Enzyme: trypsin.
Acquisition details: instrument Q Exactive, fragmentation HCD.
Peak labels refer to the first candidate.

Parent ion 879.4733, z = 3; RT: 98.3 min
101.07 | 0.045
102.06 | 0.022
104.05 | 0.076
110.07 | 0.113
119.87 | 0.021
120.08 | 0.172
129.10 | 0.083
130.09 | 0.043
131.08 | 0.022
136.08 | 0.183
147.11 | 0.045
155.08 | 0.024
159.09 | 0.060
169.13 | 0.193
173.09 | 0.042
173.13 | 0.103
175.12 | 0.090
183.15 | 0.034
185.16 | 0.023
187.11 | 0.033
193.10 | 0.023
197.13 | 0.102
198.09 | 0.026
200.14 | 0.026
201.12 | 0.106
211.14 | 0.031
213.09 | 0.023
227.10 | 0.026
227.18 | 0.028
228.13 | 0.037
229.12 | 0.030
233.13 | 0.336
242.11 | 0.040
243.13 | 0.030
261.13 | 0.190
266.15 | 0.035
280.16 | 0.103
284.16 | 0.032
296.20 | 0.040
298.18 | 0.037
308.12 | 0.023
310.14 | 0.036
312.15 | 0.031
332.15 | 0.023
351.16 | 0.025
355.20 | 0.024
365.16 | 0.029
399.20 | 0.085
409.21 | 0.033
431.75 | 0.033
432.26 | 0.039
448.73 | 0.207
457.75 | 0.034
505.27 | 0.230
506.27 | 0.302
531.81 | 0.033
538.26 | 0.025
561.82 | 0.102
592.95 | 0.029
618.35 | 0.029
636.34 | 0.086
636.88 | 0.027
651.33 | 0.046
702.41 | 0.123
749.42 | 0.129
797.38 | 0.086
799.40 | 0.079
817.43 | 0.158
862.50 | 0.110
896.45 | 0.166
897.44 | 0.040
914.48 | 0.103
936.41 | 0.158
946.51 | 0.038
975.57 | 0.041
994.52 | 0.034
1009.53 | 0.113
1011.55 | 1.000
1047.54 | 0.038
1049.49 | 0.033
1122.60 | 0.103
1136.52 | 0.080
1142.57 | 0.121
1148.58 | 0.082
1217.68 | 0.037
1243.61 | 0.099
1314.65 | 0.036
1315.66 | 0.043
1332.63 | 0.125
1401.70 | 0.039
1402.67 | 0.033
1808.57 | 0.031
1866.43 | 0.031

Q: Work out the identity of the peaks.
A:
175.12  y1 +R
702.41  y6
817.43  y7 +D
914.48  y8 +P
457.75  y8(2+)
1011.55  y9 +P
506.27  y9(2+)
1142.57  y10 +M
1243.61  y11 +T
1314.65  y12 +A
1401.70  y13 +S
261.13  b2 +M(ox)L
797.38  b7
896.45  b8 +V
1009.53  b9 +I
1122.60  b10 +L
994.52  y9-NH3
197.13  b2-CH4SO
651.33  b6-H2O
1217.68  b11-H2O
233.13  a2
155.08  int AT-H2O
173.09  int AT
173.13  int LS-CO
183.15  int LP-CO
187.11  int VS
200.14  int VQ-CO
201.12  int LS
211.14  int LP
213.09  int PD
228.13  int VQ
229.12  int EV
243.13  int LE
310.14  int PPD
312.15  int PDV
409.21  int PPDV
101.07  immonium Q
102.06  immonium E
104.05  immonium M
1315.66  y12 isotope

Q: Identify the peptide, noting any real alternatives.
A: M(ox)LPPDVQVILLSATMPPDVLEVSR [very high, 99%]

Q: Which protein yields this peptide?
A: Eukaryotic initiation factor 4A (eIF4A, Q02748), residues 199 to 222; the same sequence is also encoded elsewhere (other genes: 1).

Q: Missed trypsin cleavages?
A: It has none.

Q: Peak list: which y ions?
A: y1, y6, y7, y8, y9, y10, y11, y12 and y13.